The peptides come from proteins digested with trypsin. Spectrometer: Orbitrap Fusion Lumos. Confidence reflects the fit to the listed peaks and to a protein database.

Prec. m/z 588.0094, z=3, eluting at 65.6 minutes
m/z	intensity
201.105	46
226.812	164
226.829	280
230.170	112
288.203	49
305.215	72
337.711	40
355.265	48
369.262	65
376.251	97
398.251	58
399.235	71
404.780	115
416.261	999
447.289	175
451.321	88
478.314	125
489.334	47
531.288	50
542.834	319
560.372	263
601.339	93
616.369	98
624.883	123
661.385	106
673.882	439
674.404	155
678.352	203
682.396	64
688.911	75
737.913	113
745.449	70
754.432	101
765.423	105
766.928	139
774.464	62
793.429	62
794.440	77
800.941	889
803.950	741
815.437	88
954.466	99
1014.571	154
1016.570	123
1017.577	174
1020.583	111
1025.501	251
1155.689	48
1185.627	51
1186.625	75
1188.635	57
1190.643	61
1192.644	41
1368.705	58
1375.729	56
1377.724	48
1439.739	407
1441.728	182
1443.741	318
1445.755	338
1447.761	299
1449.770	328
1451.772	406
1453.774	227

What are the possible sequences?
(tmtpro)-K(tmtpro)AFEFDQLR (0.99)

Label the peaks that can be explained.
288.20: y2; 305.22: whole tag; 369.26: b1++; 398.25: y3-H2O; 399.24: y3-NH3; 404.78: b2++; 416.26: y3; 478.31: b3++; 531.29: y4; 542.83: b4++; 616.37: b5++; 673.88: b6++; 678.35: y5; 737.91: b7++; 954.47: y7; 1025.50: y8